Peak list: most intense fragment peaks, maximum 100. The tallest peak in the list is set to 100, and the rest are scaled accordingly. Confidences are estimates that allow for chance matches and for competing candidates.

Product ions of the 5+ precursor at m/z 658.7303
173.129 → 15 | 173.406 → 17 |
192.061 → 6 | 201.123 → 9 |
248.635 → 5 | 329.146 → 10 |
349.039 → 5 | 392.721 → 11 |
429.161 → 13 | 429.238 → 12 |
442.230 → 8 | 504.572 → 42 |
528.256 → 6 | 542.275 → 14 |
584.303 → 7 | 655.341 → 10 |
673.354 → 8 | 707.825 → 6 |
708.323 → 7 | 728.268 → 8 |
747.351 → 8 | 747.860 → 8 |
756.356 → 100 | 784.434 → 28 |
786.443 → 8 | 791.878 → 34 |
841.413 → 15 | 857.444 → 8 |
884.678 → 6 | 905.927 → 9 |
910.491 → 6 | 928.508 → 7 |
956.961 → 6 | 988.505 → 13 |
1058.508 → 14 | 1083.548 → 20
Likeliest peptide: SLSAAATAIAAFVGFTEVAPTDDPSDPEGTKPR
Estimated confidence: 0.90
Not ruled out: none in contention
Elemental formula: C144H225N37O51
Calculated mass: 3288.6150 Da
Error: +0.0 ppm
Bonds covered: 12 of 32
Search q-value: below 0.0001
Protein match: Phage tail sheath protein (FEAC_28460, A0A0D8FR14)
Taxon: Ferrimicrobium acidiphilum
Observed mass: 3288.615 Da
Ions assigned: y7 = 784.434; y7++ = 392.721; y10 = 1083.548; y10++ = 542.275; y13++ = 707.825; y14++ = 756.356; y14+++ = 504.572; y15++ = 791.878; y15+++ = 528.256; y16++ = 841.413; y17++ = 905.927; y20++ = 1058.508; b2 = 201.123; b8 = 673.354; b9 = 786.443; b11 = 928.508; y14-H2O++ = 747.351; b7-H2O = 584.303; b8-H2O = 655.341; b11-H2O = 910.491; a2 = 173.129; int(PTDD) = 429.161; y13++ isotope = 708.323

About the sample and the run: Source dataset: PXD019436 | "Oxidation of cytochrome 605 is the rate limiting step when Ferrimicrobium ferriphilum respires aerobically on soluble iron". Source species: Ferrimicrobium acidiphilum DSM 19497. Proteolysis was carried out with trypsin. Acquired on Orbitrap Fusion with HCD.